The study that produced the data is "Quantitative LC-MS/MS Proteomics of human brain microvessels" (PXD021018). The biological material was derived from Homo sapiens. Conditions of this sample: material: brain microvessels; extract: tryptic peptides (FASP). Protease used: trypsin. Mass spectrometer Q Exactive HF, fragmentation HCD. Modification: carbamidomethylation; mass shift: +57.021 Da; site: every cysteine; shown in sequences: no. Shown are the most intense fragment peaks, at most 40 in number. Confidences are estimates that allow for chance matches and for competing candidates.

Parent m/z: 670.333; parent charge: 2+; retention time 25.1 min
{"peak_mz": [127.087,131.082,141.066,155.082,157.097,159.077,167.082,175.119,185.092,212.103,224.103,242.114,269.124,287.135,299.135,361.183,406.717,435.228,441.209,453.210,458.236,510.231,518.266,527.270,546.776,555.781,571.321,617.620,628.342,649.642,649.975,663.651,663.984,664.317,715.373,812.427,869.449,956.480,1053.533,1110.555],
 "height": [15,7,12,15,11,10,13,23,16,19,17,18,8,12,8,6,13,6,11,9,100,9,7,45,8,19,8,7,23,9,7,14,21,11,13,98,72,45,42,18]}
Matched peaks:
- 175.119: y1
- 361.183: y3
- 458.236: y4
- 571.321: y5
- 628.342: y6
- 715.373: y7
- 812.427: y8
- 406.717: y8++
- 869.449: y9
- 435.228: y9++
- 956.480: y10
- 1053.533: y11
- 527.270: y11++
- 1110.555: y12
- 555.781: y12++
- 159.077: b2
- 287.135: b4
- 441.209: y4-NH3
- 518.266: y11-H2O++
- 546.776: y12-H2O++
- 141.066: b2-H2O
- 212.103: b3-H2O
- 269.124: b4-H2O
- 453.210: b6-H2O
- 510.231: b7-H2O
- 131.082: a2
- 127.087: internal GP-CO
- 155.082: internal GP
- 157.097: internal PS-CO
- 167.082: internal PS-H2O
- 185.092: internal PS
- 224.103: internal GPS-H2O
- 242.114: internal GPS
- 299.135: internal GPSG
Best match: GTAGPSGPSGLPGER (99%)
PTMs: none | Elemental formula: C55H90N18O21 | Calculated mass: 1338.6528 Da | Share of listed intensity explained: 92% | Cleavages seen: 12 of 14 | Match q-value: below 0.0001 | Protein: Collagen alpha-2(I) chain (COL1A2, P08123) | Organism: Homo sapiens | Measured neutral mass: 1338.651 Da